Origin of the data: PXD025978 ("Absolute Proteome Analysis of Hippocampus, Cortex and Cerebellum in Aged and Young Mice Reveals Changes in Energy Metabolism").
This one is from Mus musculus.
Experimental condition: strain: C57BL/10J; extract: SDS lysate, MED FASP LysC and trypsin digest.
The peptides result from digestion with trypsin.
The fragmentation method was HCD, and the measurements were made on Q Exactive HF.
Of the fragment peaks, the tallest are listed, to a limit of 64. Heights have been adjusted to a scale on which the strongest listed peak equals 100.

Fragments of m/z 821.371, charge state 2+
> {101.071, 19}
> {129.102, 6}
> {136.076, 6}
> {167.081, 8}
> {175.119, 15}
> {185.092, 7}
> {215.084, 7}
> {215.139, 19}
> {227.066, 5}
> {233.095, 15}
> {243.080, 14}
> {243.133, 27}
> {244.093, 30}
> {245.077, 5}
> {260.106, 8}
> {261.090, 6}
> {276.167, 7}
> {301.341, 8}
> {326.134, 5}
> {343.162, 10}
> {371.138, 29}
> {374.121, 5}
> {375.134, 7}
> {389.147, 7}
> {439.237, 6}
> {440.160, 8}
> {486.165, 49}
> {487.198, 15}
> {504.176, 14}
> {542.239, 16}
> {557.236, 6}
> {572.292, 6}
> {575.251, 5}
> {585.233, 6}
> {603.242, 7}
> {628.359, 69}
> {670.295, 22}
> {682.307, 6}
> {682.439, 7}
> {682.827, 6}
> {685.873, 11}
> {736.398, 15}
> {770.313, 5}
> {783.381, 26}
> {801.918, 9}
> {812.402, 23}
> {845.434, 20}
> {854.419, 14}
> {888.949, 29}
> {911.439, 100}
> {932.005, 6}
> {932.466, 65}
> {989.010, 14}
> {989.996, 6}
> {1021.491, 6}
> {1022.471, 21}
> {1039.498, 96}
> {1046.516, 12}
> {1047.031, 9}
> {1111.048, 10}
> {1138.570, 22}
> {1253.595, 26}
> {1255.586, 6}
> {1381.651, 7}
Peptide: EMQDVQGALQCYTR
Est. probability: 99%
Competing matches: none
Modified residues: none; Elemental formula: C67H108N20O24S2; Theoretical neutral mass: 1640.7287 Da; Backbone bonds with an ion: 11 of 13; Taxon: Mus musculus
Explained peaks:
> {101.071, 19} imm(Q)
> {129.102, 6} unassigned
> {136.076, 6} imm(Y)
> {167.081, 8} unassigned
> {175.119, 15} y1+
> {185.092, 7} unassigned
> {215.084, 7} unassigned
> {215.139, 19} unassigned
> {227.066, 5} unassigned
> {233.095, 15} a2+
> {243.080, 14} b2-H2O+
> {243.133, 27} unassigned
> {244.093, 30} int(QD)
> {245.077, 5} unassigned
> {260.106, 8} int(MQ)
> {261.090, 6} b2+
> {276.167, 7} y2+
> {301.341, 8} unassigned
> {326.134, 5} unassigned
> {343.162, 10} int(QDV)
> {371.138, 29} b3-H2O+
> {374.121, 5} unassigned
> {375.134, 7} int(MQD)
> {389.147, 7} b3+
> {439.237, 6} unassigned
> {440.160, 8} unassigned
> {486.165, 49} b4-H2O+
> {487.198, 15} unassigned
> {504.176, 14} b4+
> {542.239, 16} y4+
> {557.236, 6} unassigned
> {572.292, 6} unassigned
> {575.251, 5} a5+
> {585.233, 6} b5-H2O+
> {603.242, 7} b5+
> {628.359, 69} unassigned
> {670.295, 22} y5+
> {682.307, 6} unassigned
> {682.439, 7} unassigned
> {682.827, 6} unassigned
> {685.873, 11} unassigned
> {736.398, 15} unassigned
> {770.313, 5} b7-H2O+
> {783.381, 26} y6+
> {801.918, 9} unassigned
> {812.402, 23} unassigned
> {845.434, 20} unassigned
> {854.419, 14} y7+
> {888.949, 29} unassigned
> {911.439, 100} y8+
> {932.005, 6} unassigned
> {932.466, 65} unassigned
> {989.010, 14} unassigned
> {989.996, 6} unassigned
> {1021.491, 6} y9-H2O+
> {1022.471, 21} y9-NH3+
> {1039.498, 96} y9+
> {1046.516, 12} unassigned
> {1047.031, 9} unassigned
> {1111.048, 10} unassigned
> {1138.570, 22} y10+
> {1253.595, 26} y11+
> {1255.586, 6} unassigned
> {1381.651, 7} y12+